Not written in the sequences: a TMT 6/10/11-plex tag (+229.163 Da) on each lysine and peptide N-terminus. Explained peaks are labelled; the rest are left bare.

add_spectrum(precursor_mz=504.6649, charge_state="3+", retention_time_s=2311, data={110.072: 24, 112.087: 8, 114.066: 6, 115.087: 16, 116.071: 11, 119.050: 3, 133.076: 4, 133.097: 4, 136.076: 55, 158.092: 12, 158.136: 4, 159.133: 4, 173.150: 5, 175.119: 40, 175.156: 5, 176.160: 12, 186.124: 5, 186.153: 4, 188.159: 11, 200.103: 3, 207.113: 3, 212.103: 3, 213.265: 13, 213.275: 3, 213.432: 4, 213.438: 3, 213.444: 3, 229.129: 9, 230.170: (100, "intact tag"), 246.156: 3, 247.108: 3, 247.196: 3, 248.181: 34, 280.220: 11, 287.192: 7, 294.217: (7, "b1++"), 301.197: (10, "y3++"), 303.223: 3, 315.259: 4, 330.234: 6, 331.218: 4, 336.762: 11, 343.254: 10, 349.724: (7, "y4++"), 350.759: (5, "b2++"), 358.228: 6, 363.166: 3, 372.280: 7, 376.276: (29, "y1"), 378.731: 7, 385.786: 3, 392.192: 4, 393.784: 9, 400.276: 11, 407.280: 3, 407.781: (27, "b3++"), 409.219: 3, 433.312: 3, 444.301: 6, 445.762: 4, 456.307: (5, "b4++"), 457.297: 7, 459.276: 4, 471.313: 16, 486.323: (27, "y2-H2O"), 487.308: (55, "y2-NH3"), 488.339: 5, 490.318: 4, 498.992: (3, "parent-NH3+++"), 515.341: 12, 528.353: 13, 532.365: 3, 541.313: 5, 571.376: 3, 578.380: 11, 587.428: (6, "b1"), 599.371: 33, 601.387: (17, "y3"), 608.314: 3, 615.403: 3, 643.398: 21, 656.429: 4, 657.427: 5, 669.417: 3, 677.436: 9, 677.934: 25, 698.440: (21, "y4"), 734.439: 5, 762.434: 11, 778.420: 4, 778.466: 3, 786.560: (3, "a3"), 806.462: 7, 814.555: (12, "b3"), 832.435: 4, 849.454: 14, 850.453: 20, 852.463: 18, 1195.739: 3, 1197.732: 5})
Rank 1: KLNPPQK
Match probability: 99%
Mods: only the fixed ones
Chemical formula: C61[13C]12H125N14[15N]3O16
Calculated mass: 1510.9804 Da
Precursor error: -5.0 ppm
Intensity explained: 31%
Bonds covered: 5 of 6
Measured neutral mass: 1510.973 Da

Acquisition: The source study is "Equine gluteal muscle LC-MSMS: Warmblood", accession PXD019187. The origin of the sample is Equus caballus. Sample conditions: strain: Warmblood; material: gluteus medius muscle; mixed groups: myofibrillar myopathy and control horses in one TMT10 set; extract: RIPA buffer protein extract, tryptic peptides. The sample was digested using trypsin. The mass spectrometer used for acquisition was Q Exactive HF.